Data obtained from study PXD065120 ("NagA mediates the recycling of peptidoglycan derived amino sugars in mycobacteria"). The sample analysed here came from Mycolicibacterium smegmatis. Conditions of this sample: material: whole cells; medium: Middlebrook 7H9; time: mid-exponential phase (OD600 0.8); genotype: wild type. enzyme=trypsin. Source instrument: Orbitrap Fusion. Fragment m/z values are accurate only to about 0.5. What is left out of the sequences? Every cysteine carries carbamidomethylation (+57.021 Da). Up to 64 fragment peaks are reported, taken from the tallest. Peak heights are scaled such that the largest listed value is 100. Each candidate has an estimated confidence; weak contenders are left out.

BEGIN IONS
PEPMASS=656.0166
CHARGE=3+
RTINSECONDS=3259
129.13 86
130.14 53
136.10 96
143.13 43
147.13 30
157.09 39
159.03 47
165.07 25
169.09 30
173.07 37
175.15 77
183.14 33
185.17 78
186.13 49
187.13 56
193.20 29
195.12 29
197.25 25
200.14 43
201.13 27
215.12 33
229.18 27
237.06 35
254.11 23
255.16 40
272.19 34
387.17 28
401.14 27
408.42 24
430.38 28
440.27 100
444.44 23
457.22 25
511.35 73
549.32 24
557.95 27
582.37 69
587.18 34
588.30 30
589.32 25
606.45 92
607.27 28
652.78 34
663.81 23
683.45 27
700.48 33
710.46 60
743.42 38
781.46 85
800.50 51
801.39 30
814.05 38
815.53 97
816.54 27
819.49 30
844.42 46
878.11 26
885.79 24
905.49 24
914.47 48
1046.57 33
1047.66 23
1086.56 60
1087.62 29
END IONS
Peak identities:
175.15 → y1
272.19 → y2
440.27 → y4
511.35 → y5
582.37 → y6
710.46 → y7
781.46 → y8
187.13 → b3++
700.48 → b6
815.53 → b7
408.42 → b7++
914.47 → b8
1086.56 → b10
157.09 → y1-H2O
254.11 → y2-H2O
457.22 → b4-NH3
683.45 → b6-NH3
816.54 → b7 isotope
1087.62 → b10 isotope
Candidate: ERSTLIDVDGVAQAAPAPR
How sure: 99%
Lower-ranked matches: none in contention
Mods: none
Bond coverage: 12 of 18
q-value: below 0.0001
Order taken from the database: E1-S3, T4-I6, D9-G10, P16-A17